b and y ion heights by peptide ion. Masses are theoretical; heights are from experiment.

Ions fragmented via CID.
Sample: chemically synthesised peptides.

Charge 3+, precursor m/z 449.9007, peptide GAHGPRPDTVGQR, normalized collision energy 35
(266.125 13) [b3] (288.654 2) [b6(2+)]
(323.146 9) [b4] (360.199 6) [y3]
(394.694 17) [b8(2+)] (459.267 2) [y4]
(494.752 2) [b10(2+)] (513.278 30) [y9(2+)]
(523.262 6) [b11(2+)] (541.789 100) [y10(2+)]
(560.315 17) [y5] (587.292 4) [b12(2+)]
(610.318 17) [y11(2+)] (772.395 4) [y7]

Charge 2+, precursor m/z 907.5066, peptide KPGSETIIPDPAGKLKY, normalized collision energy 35
(310.176 2) [y2] (423.260 2) [y3]
(499.251 3) [b5] (551.355 1) [y4]
(600.299 2) [b6] (608.377 3) [y5]
(679.414 6) [y6] (696.380 4) [b14(2+)]
(713.383 10) [b7] (752.922 19) [b15(2+)]
(776.466 100) [y7] (794.933 10) [y15(2+)]
(816.970 51) [b16(2+)] (826.467 33) [b8]
(843.459 12) [y16(2+)] (891.493 1) [y8]
(988.546 23) [y9] (1038.547 95) [b10]
(1101.630 9) [y10] (1206.636 5) [b12]
(1214.714 2) [y11] (1263.658 4) [b13]
(1315.762 3) [y12] (1391.753 5) [b14]
(1504.837 4) [b15] (1588.858 4) [y15]

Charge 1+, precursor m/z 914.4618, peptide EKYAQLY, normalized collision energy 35
(258.145 2) [b2] (295.165 1) [y2]
(421.208 9) [b3] (423.224 4) [y3]
(492.245 11) [b4] (494.261 3) [y4]
(620.304 21) [b5] (657.324 9) [y5]
(733.388 100) [b6] (785.419 6) [y6]

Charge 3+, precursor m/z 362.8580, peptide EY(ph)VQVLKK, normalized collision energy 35
(147.113 20) [y1] (194.650 19) [y3(2+)]
(244.184 39) [y4(2+)] (275.208 22) [y2]
(308.213 44) [y5(2+)] (373.080 2) [b2]
(388.292 85) [y3] (470.731 100) [b7(2+)]
(472.148 11) [b3] (479.262 29) [y7(2+)]
(487.360 56) [y4] (600.207 9) [b4]
(699.275 3) [b5] (812.359 1) [b6]

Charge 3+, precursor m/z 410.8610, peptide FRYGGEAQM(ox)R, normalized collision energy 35
(175.119 8) [y1] (225.610 13) [y3(2+)]
(261.129 63) [y4(2+)] (291.145 7) [b5(2+)]
(304.177 19) [b2] (322.154 48) [y2]
(325.650 3) [y5(2+)] (354.161 7) [y6(2+)]
(355.666 64) [b6(2+)] (382.671 33) [y7(2+)]
(391.185 83) [b7(2+)] (450.213 100) [y3]
(455.214 54) [b8(2+)] (464.203 11) [y8(2+)]
(467.240 4) [b3] (521.250 60) [y4]
(524.262 8) [b4] (528.732 6) [b9(2+)]
(542.254 5) [y9(2+)] (581.283 14) [b5]
(650.293 2) [y5] (710.326 36) [b6]
(781.363 6) [b7]

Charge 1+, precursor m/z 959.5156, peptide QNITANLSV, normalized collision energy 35
(356.193 3) [b3] (457.241 7) [b4]
(528.278 17) [b5] (604.330 20) [y6]
(642.321 23) [b6] (717.414 13) [y7]
(755.405 100) [b7] (842.437 80) [b8]

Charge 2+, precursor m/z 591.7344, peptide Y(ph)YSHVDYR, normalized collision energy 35
(175.119 2) [y1] (338.182 93) [y2]
(345.172 1) [y5(2+)] (388.688 5) [y6(2+)]
(407.100 2) [b2] (453.209 6) [y3]
(470.220 2) [y7(2+)] (552.278 6) [y4]
(631.191 5) [b4] (689.337 5) [y5]
(730.260 5) [b5] (776.369 8) [y6]
(845.287 100) [b6] (1008.350 3) [b7]

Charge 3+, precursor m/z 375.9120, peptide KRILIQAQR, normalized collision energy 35
(143.105 1) [b2(2+)] (175.119 47) [y1]
(187.611 4) [y3(2+)] (199.647 8) [b3(2+)]
(251.640 13) [y4(2+)] (256.189 6) [b4(2+)]
(285.203 4) [b2] (303.178 23) [y2]
(308.182 9) [y5(2+)] (312.731 38) [b5(2+)]
(364.724 95) [y6(2+)] (374.215 2) [y3]
(398.287 8) [b3] (412.279 4) [b7(2+)]
(421.266 2) [y7(2+)] (476.309 5) [b8(2+)]
(499.317 13) [y8(2+)] (502.273 100) [y4]
(511.371 16) [b4] (615.357 7) [y5]
(624.456 12) [b5]

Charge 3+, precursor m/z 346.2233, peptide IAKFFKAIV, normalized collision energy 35
(118.086 4) [y1] (157.115 7) [b3(2+)]
(185.128 12) [b2] (231.170 7) [y2]
(289.189 4) [y5(2+)] (302.207 20) [y3]
(304.184 10) [b5(2+)] (313.223 5) [b3]
(362.723 1) [y6(2+)] (403.750 5) [b7(2+)]
(426.771 16) [y7(2+)] (430.302 5) [y4]
(460.292 46) [b4] (462.289 100) [y8(2+)]
(577.371 1) [y5] (607.360 3) [b5]
(724.439 4) [y6] (735.455 3) [b6]
(806.492 2) [b7]

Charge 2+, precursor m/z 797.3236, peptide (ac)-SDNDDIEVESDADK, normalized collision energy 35
(262.140 4) [y2] (333.177 5) [y3]
(359.120 3) [b3] (448.204 10) [y4]
(474.147 8) [b4] (535.236 47) [y5]
(560.754 4) [y10(2+)] (589.174 30) [b5]
(618.267 3) [y11(2+)] (664.278 72) [y6]
(675.289 10) [y12(2+)] (702.258 55) [b6]
(732.802 19) [y13(2+)] (763.347 56) [y7]
(831.300 40) [b7] (892.389 100) [y8]
(930.369 50) [b8] (1005.474 17) [y9]
(1059.411 28) [b9] (1120.500 14) [y10]
(1146.443 9) [b10] (1235.527 5) [y11]
(1261.470 2) [b11] (1332.507 6) [b12]
(1349.570 1) [y12] (1447.534 5) [b13]
(1464.597 1) [y13]

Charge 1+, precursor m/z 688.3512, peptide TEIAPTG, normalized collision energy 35
(231.098 5) [b2] (274.140 100) [y3]
(344.182 13) [b3] (345.177 21) [y4]
(415.219 35) [b4] (458.261 14) [y5]
(512.271 6) [b5] (613.319 16) [b6]

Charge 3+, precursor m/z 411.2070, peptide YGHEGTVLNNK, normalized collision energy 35
(244.645 19) [y4(2+)] (261.156 2) [y2]
(272.611 2) [b5(2+)] (294.179 15) [y5(2+)]
(323.135 6) [b6(2+)] (344.703 1) [y6(2+)]
(372.669 9) [b7(2+)] (373.214 5) [y7(2+)]
(375.199 42) [y3] (429.211 5) [b8(2+)]
(486.233 1) [b9(2+)] (487.194 2) [b4]
(488.283 100) [y4] (506.265 4) [y9(2+)]
(534.775 13) [y10(2+)] (543.254 2) [b10(2+)]
(544.215 4) [b5] (587.351 13) [y5]
(645.263 13) [b6] (744.331 11) [b7]
(745.420 4) [y7]

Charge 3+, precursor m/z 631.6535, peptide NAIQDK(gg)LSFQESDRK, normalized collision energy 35
(186.087 4) [b2] (299.171 22) [b3]
(303.214 14) [y2] (381.691 2) [y6(2+)]
(418.241 1) [y3] (427.230 2) [b4]
(455.225 6) [y7(2+)] (498.741 13) [y8(2+)]
(505.273 5) [y4] (542.257 3) [b5]
(555.283 12) [y9(2+)] (676.352 17) [y10(2+)]
(694.844 3) [b11(2+)] (733.865 58) [y11(2+)]
(762.374 6) [y6] (784.395 2) [b6]
(795.873 6) [b13(2+)] (797.895 91) [y12(2+)]
(854.437 100) [y13(2+)] (873.924 11) [b14(2+)]
(889.955 5) [y14(2+)] (897.479 4) [b7]
(909.442 2) [y7] (984.511 2) [b8]
(996.474 2) [y8]